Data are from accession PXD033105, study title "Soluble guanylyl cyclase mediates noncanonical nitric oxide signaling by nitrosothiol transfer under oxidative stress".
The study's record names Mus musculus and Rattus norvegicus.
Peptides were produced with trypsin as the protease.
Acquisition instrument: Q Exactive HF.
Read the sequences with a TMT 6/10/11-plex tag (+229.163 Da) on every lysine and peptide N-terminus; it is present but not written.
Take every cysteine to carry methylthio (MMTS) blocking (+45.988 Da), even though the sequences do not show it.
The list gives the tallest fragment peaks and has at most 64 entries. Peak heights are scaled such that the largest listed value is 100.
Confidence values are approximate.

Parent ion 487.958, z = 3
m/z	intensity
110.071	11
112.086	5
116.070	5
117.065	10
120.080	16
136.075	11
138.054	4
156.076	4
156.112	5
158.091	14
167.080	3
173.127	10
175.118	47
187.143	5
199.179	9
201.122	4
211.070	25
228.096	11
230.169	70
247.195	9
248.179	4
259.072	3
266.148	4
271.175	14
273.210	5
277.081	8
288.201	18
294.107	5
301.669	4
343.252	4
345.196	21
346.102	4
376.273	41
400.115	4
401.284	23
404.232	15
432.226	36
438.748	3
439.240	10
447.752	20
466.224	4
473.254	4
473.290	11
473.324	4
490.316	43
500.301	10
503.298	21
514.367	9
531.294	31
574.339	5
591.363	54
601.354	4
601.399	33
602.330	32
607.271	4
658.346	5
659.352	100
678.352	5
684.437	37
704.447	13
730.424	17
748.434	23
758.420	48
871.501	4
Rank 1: N[Deamidated]SVAGVLTNK (99%)
Chemical formula: C58[13C]8H114N14[15N]2O20; Calculated monoisotopic mass: 1460.8604 Da; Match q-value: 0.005; Stretches of unproven order: none
Ions assigned: 230.169 tag ion, 345.196 b(1), 376.273 y(1), 404.232 a(2), 432.226 b(2), 473.290 y(2)-NH3, 490.316 y(2), 503.298 a(3), 531.294 b(3), 574.339 y(3)-NH3, 591.363 y(3), 602.330 b(4), 659.352 b(5), 704.447 y(4), 730.424 a(6), 758.420 b(6), 871.501 b(7)